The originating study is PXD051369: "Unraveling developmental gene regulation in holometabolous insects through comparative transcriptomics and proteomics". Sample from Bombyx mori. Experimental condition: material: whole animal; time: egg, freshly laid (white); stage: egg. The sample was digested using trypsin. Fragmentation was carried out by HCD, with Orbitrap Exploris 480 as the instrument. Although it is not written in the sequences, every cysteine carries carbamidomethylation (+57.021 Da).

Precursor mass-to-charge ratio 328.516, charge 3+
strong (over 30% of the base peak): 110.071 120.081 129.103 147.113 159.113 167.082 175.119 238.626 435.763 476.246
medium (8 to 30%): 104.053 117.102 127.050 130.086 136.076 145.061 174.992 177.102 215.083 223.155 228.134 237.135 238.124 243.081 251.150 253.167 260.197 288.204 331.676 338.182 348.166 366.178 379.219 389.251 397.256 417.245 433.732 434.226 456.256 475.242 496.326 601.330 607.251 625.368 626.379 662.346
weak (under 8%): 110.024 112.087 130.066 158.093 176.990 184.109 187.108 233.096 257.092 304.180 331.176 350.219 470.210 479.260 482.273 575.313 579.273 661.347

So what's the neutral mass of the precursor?
Take the m/z, subtract 1.00728, multiply what remains by 3, and you get 982.526 Da.

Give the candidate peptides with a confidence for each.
{"VQMEVHIK": "high, 99%"}

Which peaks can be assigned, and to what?
147.113 (y1); 260.197 (y2); 397.256 (y3); 496.326 (y4); 625.368 (y5); 228.134 (b2); 129.103 (y1-H2O); 130.086 (y1-NH3); 304.180 (y5-H2O++); 433.732 (y7-H2O++); 434.226 (y7-NH3++); 470.210 (b4-H2O); 331.176 (a3); 348.166 (internal EVH-H2O); 350.219 (internal VHI); 366.178 (internal EVH); 479.260 (internal EVHI); 104.053 (imm. M); 110.071 (imm. H)